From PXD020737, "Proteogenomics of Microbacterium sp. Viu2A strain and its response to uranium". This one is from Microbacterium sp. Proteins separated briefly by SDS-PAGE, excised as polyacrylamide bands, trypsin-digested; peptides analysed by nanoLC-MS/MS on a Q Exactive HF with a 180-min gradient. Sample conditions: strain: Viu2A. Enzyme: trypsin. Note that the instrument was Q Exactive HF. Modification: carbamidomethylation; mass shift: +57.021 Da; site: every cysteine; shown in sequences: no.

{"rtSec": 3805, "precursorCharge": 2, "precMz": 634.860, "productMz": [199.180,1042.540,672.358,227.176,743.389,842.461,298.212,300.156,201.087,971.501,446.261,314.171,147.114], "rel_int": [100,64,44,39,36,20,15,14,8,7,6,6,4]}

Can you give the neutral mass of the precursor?
Evaluating 2 × (m/z − 1.00728) gives 1267.705 Da.

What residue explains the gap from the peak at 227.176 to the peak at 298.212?
Measured gap 71.036 versus residue mass 71.037: a match to alanine (A).

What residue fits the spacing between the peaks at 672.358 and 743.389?
A gap of 71.031 fits alanine (A), residue mass 71.037.

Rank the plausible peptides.
LIAEVAPEGLEK
Match confidence: 0.99

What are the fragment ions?
y1 at 147.114, y4 at 446.261, y6 at 672.358, y7 at 743.389, y8 at 842.461, y9 at 971.501, y10 at 1042.540, b2 at 227.176, b3 at 298.212, a2 at 199.180, int(AE) at 201.087, int(AEV) at 300.156, int(IAE) at 314.171

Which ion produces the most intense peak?
m/z 199.180 is identified as a2, representing the first 2 residues (LI), charge 1+, minus CO.